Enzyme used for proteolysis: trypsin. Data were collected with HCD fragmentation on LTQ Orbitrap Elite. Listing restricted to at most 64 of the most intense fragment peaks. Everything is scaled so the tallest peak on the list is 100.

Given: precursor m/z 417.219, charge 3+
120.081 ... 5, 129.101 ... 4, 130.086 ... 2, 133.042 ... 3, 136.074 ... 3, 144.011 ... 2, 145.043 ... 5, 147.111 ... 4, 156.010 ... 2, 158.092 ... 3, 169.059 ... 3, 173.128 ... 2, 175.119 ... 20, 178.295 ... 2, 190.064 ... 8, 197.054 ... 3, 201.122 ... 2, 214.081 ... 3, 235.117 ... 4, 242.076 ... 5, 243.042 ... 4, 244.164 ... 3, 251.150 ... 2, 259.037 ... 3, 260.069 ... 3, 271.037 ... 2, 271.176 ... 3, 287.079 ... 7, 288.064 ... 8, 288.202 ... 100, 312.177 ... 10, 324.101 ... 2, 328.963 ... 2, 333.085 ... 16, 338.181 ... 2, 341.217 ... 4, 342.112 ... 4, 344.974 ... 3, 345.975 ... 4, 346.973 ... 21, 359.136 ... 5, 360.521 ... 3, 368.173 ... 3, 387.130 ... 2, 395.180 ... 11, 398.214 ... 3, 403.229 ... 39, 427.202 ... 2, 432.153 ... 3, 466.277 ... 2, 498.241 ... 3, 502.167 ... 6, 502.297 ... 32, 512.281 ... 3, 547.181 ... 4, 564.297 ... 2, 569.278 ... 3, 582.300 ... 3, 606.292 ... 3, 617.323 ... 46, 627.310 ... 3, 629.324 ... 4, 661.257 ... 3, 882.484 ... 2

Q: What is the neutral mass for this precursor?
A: First m/z − 1.00728, then × 3: 1248.635 Da.

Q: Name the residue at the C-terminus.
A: R, that is, arginine.

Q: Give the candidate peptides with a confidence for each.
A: VMHLTVAADHR - high

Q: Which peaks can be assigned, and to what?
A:
y1-17: 158.092
y1: 175.119
y2: 312.177
b3: 368.173
y3: 427.202
y4: 498.241
b5-18: 564.297
y5: 569.278
b5: 582.300
y8: 882.484

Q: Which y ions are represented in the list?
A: y1, y2, y3, y4, y5 and y8.

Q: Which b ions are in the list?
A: b3 and b5.

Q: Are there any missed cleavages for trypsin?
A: No, none.

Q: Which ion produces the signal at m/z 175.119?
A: m/z 175.119 is assigned as y1, that is, the last residue (R), charge 1+.